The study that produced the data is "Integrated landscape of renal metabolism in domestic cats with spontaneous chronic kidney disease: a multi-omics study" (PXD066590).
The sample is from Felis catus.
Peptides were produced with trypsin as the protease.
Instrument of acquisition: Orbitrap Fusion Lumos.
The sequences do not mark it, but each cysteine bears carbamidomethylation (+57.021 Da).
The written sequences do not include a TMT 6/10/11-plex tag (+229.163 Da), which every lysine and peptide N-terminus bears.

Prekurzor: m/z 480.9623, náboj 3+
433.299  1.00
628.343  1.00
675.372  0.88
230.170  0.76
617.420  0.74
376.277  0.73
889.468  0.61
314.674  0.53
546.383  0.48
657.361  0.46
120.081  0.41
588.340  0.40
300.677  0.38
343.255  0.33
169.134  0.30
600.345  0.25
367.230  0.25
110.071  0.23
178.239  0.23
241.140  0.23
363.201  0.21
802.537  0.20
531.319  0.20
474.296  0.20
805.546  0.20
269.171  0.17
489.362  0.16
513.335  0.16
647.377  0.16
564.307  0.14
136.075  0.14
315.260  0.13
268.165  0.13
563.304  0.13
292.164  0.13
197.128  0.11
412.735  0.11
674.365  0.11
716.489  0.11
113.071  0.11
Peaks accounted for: imm. H 110.071, imm. F 120.081, int PV-CO 169.134, int PV 197.128, whole tag 230.170, b2^2 241.140, int PVA 268.165, b3^2 314.674, b4^2 363.201, b1 367.230, y1 376.277, b5^2 412.735, y2 433.299, y3 546.383, a3 600.345, y4 617.420, b3 628.343, y5 716.489
Call: HNFPVALGK
Match probability: 99%
Could also be: -
Monoisotopic mass: 1439.8655 Da
Error: -0.3 ppm
Backbone bonds with an ion: 8 of 8
Taxon: Felis catus